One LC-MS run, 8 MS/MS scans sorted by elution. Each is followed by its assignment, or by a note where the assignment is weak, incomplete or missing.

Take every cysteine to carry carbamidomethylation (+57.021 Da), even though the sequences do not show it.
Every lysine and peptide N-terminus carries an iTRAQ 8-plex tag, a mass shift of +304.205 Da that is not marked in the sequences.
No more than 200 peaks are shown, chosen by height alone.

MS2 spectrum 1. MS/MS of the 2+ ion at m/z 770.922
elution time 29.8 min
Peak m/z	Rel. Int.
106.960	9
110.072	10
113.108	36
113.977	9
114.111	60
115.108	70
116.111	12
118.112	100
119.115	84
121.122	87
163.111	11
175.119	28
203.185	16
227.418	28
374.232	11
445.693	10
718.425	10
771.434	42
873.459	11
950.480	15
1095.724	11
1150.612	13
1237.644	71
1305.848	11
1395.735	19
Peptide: unknown

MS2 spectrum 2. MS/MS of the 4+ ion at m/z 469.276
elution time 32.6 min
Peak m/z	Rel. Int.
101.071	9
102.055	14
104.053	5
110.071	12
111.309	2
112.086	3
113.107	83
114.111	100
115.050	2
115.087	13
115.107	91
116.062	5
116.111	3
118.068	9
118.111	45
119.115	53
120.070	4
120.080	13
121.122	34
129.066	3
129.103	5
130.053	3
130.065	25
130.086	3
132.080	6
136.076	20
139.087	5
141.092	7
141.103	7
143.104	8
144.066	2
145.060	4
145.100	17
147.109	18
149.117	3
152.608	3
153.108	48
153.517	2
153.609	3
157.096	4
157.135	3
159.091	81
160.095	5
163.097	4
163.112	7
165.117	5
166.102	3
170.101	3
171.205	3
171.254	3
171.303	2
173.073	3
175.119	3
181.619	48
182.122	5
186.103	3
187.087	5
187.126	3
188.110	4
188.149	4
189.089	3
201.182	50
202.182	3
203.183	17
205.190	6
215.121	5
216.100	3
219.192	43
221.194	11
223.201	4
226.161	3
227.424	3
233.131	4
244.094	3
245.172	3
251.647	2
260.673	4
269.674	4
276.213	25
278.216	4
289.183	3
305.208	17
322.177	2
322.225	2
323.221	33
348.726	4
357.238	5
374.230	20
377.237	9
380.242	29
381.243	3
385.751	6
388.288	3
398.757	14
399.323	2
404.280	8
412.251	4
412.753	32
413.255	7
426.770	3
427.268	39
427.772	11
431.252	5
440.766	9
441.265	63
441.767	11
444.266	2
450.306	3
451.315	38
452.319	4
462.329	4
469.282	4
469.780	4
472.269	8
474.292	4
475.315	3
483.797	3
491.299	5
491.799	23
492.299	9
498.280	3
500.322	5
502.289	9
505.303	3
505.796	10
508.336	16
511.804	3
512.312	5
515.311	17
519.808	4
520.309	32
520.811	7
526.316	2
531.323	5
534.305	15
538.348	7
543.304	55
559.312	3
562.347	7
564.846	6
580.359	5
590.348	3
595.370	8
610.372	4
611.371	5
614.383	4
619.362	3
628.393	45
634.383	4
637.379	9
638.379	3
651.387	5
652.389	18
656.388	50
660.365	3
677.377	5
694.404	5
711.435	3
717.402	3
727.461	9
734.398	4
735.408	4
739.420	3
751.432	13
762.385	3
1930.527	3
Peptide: unknown

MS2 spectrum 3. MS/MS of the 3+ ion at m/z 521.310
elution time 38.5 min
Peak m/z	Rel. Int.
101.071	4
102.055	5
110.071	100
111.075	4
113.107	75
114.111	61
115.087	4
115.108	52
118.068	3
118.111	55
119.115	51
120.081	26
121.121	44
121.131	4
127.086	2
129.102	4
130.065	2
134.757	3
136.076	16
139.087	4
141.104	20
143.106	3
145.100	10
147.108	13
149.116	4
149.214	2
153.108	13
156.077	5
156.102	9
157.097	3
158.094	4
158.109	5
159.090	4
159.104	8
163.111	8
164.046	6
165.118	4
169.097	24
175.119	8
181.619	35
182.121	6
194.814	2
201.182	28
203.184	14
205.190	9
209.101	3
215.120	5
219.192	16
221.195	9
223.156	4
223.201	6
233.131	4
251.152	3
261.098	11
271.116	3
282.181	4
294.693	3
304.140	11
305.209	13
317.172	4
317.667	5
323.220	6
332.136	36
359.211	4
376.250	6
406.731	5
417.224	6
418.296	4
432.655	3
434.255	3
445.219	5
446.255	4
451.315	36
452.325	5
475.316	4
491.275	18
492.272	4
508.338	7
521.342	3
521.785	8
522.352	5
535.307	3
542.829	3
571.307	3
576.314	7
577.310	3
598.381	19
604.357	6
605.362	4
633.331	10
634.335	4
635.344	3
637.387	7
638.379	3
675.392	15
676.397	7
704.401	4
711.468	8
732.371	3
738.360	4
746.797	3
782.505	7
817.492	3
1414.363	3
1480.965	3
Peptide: none found

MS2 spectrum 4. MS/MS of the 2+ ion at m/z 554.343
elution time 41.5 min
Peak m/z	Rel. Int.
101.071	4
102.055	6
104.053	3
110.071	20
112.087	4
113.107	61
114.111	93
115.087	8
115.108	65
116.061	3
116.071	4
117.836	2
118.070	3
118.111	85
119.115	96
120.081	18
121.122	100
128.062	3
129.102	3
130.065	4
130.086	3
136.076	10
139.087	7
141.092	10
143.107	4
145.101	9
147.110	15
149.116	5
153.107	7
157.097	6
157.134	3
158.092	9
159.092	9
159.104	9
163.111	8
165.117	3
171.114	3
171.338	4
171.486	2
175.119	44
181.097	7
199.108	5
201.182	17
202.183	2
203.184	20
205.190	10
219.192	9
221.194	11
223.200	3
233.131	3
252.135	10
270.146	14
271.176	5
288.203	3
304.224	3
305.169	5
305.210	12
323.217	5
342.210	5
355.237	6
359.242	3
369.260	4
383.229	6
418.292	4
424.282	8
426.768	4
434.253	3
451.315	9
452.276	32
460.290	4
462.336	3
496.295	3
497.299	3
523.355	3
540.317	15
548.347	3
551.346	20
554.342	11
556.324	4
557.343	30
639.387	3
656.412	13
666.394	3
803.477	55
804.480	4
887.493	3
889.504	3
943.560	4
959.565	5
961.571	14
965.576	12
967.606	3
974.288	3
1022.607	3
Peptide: FVPTALR, probability 90%
Ions assigned:
- y1, 175.119
- y2, 288.203
- y3, 359.242
- y4, 460.290
- y5, 557.343
- y6, 656.412
- b1, 452.276
- b2, 551.346
- y1-NH3, 158.092
- y2-NH3, 271.176
- y3-NH3, 342.210
- y5-NH3, 540.317
- y6-NH3, 639.387
- a1, 424.282
- a2, 523.355
- p++, 554.342
- internal PTA-H2O, 252.135
- internal PTA, 270.146
- internal PTAL, 383.229
- immonium R-NH3, 112.087
- reporter, 113.107
- reporter, 114.111
- reporter, 115.108
- reporter, 118.111
- reporter, 119.115
- reporter, 121.122

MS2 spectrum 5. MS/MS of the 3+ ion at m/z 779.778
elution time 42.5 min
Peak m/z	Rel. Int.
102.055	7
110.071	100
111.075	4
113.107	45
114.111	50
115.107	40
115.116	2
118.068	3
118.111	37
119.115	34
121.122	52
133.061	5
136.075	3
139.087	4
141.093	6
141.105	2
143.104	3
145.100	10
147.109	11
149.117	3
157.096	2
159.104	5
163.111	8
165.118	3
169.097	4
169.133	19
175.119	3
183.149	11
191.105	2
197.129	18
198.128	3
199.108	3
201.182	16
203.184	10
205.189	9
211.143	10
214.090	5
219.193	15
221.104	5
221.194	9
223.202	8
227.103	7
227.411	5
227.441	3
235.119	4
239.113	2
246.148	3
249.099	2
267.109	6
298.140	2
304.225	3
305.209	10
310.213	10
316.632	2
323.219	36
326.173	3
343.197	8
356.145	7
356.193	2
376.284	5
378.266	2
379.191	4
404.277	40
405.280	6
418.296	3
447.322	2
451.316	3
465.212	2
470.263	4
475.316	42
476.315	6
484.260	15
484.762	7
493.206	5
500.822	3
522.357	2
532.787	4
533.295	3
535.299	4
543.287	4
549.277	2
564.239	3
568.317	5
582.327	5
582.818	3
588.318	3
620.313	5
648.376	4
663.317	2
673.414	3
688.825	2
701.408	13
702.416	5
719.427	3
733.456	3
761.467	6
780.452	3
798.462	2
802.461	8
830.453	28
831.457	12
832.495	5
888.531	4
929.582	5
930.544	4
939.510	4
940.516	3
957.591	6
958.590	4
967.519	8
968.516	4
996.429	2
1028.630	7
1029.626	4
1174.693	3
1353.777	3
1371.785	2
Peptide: unidentified

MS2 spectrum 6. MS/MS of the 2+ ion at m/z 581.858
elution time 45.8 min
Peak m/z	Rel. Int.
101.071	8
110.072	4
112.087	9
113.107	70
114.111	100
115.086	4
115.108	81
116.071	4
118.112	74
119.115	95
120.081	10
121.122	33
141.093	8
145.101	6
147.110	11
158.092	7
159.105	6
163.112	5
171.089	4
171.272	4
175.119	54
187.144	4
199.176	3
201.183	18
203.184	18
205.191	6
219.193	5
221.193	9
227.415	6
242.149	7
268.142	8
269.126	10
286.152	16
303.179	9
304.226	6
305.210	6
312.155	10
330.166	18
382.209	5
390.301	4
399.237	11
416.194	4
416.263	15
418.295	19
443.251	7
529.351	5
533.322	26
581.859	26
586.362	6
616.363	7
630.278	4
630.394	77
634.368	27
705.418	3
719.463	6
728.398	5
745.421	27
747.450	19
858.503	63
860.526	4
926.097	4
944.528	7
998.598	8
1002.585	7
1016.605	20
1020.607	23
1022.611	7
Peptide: LESLIQR, probability 45%; or LESLLQR, probability 20%
These differ only by I and L, which have the same mass.
Ions assigned (top candidate):
- y1, 175.119
- y2, 303.179
- y3, 416.263
- y4, 529.351
- y6, 745.421
- b1, 418.295
- b3, 634.368
- b4, 747.450
- b5, 860.526
- y1-NH3, 158.092
- y2-NH3, 286.152
- y3-NH3, 399.237
- y6-NH3, 728.398
- b3-H2O, 616.363
- a1, 390.301
- a4, 719.463
- p++, 581.859
- internal ESL-H2O, 312.155
- internal ESL, 330.166
- internal ESLI, 443.251
- immonium Q, 101.071
- immonium R-NH3, 112.087
- reporter, 113.107
- reporter, 114.111
- reporter, 115.108
- reporter, 118.112
- reporter, 119.115
- reporter, 121.122

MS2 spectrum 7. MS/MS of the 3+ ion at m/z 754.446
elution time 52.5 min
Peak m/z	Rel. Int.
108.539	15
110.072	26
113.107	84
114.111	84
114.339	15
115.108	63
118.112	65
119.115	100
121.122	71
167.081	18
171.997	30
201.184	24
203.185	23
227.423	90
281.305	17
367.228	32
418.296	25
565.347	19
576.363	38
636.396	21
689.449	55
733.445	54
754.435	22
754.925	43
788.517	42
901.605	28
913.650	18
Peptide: LSALVLTPSVDGAPAGGK, probability 90%
Ions assigned:
- y4, 636.396
- y5, 733.445
- y5++, 367.228
- b1, 418.296
- b3, 576.363
- b4, 689.449
- b5, 788.517
- b6, 901.605
- reporter, 113.107
- reporter, 114.111
- reporter, 115.108
- reporter, 118.112
- reporter, 119.115
- reporter, 121.122

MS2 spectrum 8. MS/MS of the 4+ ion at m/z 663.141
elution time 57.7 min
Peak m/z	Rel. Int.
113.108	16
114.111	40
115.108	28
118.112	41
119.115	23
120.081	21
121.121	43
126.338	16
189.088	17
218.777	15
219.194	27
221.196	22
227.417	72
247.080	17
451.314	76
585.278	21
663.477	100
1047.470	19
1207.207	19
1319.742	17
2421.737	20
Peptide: unassigned

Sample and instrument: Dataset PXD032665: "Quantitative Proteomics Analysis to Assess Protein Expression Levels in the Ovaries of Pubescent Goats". Sample species: Capra hircus. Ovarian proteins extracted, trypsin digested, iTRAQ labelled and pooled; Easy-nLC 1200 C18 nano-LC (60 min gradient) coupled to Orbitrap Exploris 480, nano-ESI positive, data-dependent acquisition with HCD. Recorded for this sample: strain: Anhui white goat; material: ovary; itraq mix: prepubertal and pubertal ovaries. Protease used: trypsin.